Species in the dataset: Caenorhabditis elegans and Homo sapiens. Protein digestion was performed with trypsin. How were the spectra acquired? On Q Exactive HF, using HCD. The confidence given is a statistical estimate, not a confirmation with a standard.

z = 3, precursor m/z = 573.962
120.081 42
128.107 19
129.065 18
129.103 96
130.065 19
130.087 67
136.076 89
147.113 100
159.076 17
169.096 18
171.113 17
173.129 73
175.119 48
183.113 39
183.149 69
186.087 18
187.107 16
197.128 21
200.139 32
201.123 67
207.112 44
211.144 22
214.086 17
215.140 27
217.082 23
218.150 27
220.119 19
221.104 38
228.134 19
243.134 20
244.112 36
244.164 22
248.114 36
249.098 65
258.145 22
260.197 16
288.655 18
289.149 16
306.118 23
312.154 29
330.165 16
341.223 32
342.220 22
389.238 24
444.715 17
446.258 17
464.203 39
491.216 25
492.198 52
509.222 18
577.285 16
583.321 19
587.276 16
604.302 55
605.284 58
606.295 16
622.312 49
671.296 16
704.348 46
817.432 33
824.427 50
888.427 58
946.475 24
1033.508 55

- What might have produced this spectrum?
  QHGWLPISAM[+15.9949]HEVAK
Probability: 0.99

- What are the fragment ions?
  129.103 = y1-H2O; 130.087 = y1-NH3; 147.113 = y1; 200.139 = y2-H2O; 201.123 = y2-NH3; 218.150 = y2; 248.114 = b2-H2O; 249.098 = b2-NH3; 306.118 = b3-NH3; 444.715 = y8²⁺; 446.258 = y4; 491.216 = b4-H2O; 492.198 = b4-NH3; 509.222 = b4; 583.321 = y5; 604.302 = b5-H2O; 605.284 = b5-NH3; 622.312 = b5; 824.427 = y8-CH4SO; 888.427 = y8

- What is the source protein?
  Probable NADH dehydrogenase [ubiquinone] flavoprotein 2, mitochondrial (nduv-2, Q20719, Caenorhabditis elegans), residues 78 to 92.